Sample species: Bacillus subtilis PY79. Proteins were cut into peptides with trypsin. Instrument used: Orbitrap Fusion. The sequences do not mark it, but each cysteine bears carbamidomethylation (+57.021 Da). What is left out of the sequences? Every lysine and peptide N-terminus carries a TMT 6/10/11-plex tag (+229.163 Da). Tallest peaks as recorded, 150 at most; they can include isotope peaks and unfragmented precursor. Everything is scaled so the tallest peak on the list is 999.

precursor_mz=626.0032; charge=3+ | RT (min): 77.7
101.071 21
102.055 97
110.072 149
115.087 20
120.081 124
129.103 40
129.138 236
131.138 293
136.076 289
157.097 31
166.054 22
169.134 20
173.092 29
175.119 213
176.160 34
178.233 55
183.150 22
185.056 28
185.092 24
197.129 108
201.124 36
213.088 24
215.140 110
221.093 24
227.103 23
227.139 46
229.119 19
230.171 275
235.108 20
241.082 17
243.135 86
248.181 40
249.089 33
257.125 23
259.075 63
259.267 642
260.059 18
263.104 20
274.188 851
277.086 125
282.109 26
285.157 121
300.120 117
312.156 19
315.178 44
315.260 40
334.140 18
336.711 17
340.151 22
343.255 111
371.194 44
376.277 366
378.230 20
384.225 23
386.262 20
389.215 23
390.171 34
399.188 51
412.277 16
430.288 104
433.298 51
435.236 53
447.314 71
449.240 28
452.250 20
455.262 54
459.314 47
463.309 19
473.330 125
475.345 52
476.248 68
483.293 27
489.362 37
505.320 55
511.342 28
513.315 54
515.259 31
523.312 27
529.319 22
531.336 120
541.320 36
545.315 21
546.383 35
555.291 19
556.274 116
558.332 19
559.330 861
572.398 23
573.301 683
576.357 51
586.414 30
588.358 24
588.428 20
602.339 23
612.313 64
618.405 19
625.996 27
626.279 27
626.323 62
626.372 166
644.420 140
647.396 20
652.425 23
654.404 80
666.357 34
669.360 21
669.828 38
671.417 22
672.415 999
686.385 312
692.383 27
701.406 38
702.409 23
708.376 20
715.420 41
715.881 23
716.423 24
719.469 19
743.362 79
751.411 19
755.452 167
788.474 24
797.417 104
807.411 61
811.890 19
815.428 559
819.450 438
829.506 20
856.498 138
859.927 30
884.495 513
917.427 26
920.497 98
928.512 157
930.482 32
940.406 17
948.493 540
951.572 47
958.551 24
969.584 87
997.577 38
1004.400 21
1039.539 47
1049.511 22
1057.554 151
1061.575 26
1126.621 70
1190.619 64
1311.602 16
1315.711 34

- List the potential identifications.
  1. ISEIM[+15.9949]EIELPSDVR 99%

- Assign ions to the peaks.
  175.12 is y1; 274.19 is y2; 389.22 is y3; 476.25 is y4; 573.30 is y5; 686.39 is y6; 815.43 is y7; 928.51 is y8; 1057.55 is y9; 343.26 is b1; 430.29 is b2; 559.33 is b3; 672.42 is b4; 819.45 is b5; 948.49 is b6; 1061.58 is b7; 1190.62 is b8; 555.29 is y5-H2O; 556.27 is y5-NH3; 669.36 is y6-NH3; 797.42 is y7-H2O; 1039.54 is y9-H2O; 412.28 is b2-H2O; 541.32 is b3-H2O; 654.40 is b4-H2O; 755.45 is b5-CH4SO; 884.50 is b6-CH4SO; 930.48 is b6-H2O; 997.58 is b7-CH4SO; 1126.62 is b8-CH4SO; 315.26 is a1; 531.34 is a3; 644.42 is a4; 920.50 is a6; 157.10 is int(PS-CO); 185.09 is int(PS); 215.14 is int(EI-CO); 243.14 is int(EI); 249.09 is int(M[+15.9949]E-CO); 259.08 is int(M[+15.9949]E-H2O); 277.09 is int(M[+15.9949]E); 282.11 is int(PSD-H2O); 300.12 is int(PSD); 390.17 is int(EIM[+15.9949]); 399.19 is int(PSDV); 102.06 is imm(E); 230.17 is whole tag; 129.14 is reporter ion; 131.14 is reporter ion